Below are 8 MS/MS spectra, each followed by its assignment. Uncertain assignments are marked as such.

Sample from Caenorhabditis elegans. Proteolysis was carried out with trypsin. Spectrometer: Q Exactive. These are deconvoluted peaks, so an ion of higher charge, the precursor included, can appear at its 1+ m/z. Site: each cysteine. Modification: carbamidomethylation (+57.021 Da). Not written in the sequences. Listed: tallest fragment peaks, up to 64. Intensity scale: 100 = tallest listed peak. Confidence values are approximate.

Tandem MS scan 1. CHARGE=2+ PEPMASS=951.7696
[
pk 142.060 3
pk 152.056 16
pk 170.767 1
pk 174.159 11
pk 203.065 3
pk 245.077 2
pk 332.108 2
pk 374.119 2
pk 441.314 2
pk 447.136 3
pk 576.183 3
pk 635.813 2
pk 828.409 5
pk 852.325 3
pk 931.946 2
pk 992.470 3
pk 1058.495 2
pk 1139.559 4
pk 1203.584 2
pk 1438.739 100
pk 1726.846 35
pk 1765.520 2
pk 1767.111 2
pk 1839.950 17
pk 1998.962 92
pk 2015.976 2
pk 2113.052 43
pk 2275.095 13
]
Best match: unknown

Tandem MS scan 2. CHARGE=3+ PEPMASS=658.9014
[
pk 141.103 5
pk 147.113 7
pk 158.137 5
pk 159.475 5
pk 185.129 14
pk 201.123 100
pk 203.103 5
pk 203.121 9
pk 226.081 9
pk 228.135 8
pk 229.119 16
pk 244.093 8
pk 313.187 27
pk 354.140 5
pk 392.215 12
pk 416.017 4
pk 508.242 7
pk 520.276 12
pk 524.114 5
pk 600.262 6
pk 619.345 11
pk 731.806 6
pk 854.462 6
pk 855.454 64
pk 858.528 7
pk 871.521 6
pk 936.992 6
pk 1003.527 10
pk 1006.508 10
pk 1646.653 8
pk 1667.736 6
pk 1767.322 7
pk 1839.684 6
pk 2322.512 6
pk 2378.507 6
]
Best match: not identified

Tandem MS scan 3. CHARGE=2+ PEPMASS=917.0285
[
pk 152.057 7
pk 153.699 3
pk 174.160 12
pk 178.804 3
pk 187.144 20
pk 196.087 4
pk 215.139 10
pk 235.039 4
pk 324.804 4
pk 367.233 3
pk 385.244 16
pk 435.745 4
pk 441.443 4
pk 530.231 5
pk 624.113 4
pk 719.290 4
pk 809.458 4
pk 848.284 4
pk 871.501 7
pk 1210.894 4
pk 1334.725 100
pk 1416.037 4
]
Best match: unknown

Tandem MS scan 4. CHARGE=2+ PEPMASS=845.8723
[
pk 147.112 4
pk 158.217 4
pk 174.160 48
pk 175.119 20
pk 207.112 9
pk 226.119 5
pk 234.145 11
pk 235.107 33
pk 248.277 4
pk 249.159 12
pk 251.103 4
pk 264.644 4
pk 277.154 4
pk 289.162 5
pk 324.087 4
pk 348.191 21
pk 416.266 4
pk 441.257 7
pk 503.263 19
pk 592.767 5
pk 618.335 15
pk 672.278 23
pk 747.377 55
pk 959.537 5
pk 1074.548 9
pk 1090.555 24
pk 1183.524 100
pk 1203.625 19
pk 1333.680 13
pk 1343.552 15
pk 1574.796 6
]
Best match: AYICPFMEFQDGGR (prob. 0.85)
Annotated peaks:
[
pk 147.112 4 "n/a"
pk 158.217 4 "n/a"
pk 174.160 48 "n/a"
pk 175.119 20 "y1"
pk 207.112 9 "a2"
pk 226.119 5 "n/a"
pk 234.145 11 "n/a"
pk 235.107 33 "b2"
pk 248.277 4 "n/a"
pk 249.159 12 "internal YI-28"
pk 251.103 4 "n/a"
pk 264.644 4 "n/a"
pk 277.154 4 "internal YI"
pk 289.162 5 "y3"
pk 324.087 4 "n/a"
pk 348.191 21 "b3"
pk 416.266 4 "n/a"
pk 441.257 7 "n/a"
pk 503.263 19 "n/a"
pk 592.767 5 "n/a"
pk 618.335 15 "n/a"
pk 672.278 23 "y11^2"
pk 747.377 55 "n/a"
pk 959.537 5 "n/a"
pk 1074.548 9 "n/a"
pk 1090.555 24 "n/a"
pk 1183.524 100 "y10"
pk 1203.625 19 "n/a"
pk 1333.680 13 "n/a"
pk 1343.552 15 "y11"
pk 1574.796 6 "n/a"
]

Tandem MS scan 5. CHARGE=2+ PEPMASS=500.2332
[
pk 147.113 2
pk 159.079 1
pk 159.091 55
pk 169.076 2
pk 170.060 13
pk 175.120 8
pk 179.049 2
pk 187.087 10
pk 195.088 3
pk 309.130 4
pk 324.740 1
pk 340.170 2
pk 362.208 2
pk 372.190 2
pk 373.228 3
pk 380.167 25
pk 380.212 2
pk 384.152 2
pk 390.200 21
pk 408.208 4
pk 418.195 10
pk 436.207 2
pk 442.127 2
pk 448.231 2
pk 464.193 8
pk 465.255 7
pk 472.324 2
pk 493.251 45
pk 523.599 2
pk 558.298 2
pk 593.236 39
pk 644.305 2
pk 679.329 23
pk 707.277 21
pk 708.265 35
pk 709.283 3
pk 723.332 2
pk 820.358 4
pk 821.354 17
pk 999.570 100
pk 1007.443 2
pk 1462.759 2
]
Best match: unidentified

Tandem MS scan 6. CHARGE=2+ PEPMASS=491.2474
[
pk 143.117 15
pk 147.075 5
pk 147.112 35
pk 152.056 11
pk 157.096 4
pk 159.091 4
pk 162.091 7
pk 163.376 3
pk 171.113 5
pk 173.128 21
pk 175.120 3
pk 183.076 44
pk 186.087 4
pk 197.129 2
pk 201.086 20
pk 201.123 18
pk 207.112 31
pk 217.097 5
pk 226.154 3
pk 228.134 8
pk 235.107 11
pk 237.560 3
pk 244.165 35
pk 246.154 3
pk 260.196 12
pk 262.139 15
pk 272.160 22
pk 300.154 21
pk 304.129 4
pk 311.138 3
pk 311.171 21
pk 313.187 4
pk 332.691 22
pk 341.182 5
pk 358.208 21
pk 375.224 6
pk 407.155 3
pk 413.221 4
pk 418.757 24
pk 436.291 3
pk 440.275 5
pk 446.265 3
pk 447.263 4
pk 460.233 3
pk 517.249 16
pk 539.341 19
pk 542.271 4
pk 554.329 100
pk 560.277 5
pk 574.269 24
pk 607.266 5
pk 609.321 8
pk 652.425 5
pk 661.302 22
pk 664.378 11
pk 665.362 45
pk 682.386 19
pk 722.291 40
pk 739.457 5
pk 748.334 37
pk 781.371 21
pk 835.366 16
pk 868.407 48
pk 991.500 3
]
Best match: LSGDYALDK (prob. 0.95)
Annotated peaks:
[
pk 143.117 15 "n/a"
pk 147.075 5 "n/a"
pk 147.112 35 "y1"
pk 152.056 11 "n/a"
pk 157.096 4 "n/a"
pk 159.091 4 "n/a"
pk 162.091 7 "n/a"
pk 163.376 3 "n/a"
pk 171.113 5 "n/a"
pk 173.128 21 "a2"
pk 175.120 3 "n/a"
pk 183.076 44 "n/a"
pk 186.087 4 "n/a"
pk 197.129 2 "n/a"
pk 201.086 20 "n/a"
pk 201.123 18 "b2"
pk 207.112 31 "n/a"
pk 217.097 5 "n/a"
pk 226.154 3 "n/a"
pk 228.134 8 "n/a"
pk 235.107 11 "n/a"
pk 237.560 3 "n/a"
pk 244.165 35 "n/a"
pk 246.154 3 "n/a"
pk 260.196 12 "n/a"
pk 262.139 15 "y2"
pk 272.160 22 "n/a"
pk 300.154 21 "n/a"
pk 304.129 4 "n/a"
pk 311.138 3 "n/a"
pk 311.171 21 "n/a"
pk 313.187 4 "n/a"
pk 332.691 22 "n/a"
pk 341.182 5 "n/a"
pk 358.208 21 "n/a"
pk 375.224 6 "y3"
pk 407.155 3 "n/a"
pk 413.221 4 "n/a"
pk 418.757 24 "n/a"
pk 436.291 3 "n/a"
pk 440.275 5 "n/a"
pk 446.265 3 "y4"
pk 447.263 4 "n/a"
pk 460.233 3 "n/a"
pk 517.249 16 "n/a"
pk 539.341 19 "n/a"
pk 542.271 4 "n/a"
pk 554.329 100 "n/a"
pk 560.277 5 "n/a"
pk 574.269 24 "n/a"
pk 607.266 5 "b6"
pk 609.321 8 "y5"
pk 652.425 5 "n/a"
pk 661.302 22 "n/a"
pk 664.378 11 "n/a"
pk 665.362 45 "n/a"
pk 682.386 19 "n/a"
pk 722.291 40 "n/a"
pk 739.457 5 "n/a"
pk 748.334 37 "n/a"
pk 781.371 21 "y7"
pk 835.366 16 "n/a"
pk 868.407 48 "y8"
pk 991.500 3 "n/a"
]

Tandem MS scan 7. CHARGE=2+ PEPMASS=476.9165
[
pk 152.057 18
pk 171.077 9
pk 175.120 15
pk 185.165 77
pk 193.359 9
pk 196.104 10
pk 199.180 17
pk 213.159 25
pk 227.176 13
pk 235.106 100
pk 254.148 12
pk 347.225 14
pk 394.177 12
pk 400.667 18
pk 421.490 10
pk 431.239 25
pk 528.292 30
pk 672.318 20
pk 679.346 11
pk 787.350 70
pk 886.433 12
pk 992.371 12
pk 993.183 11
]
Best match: none found

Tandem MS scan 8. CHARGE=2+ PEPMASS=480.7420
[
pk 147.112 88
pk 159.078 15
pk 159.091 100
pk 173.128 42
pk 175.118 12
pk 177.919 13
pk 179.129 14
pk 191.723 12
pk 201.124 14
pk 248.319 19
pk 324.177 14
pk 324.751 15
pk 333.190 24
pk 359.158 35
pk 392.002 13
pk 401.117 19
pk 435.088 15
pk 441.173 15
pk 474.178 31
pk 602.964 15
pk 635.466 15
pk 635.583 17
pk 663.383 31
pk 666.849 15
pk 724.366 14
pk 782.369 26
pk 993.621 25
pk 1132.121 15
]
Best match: none found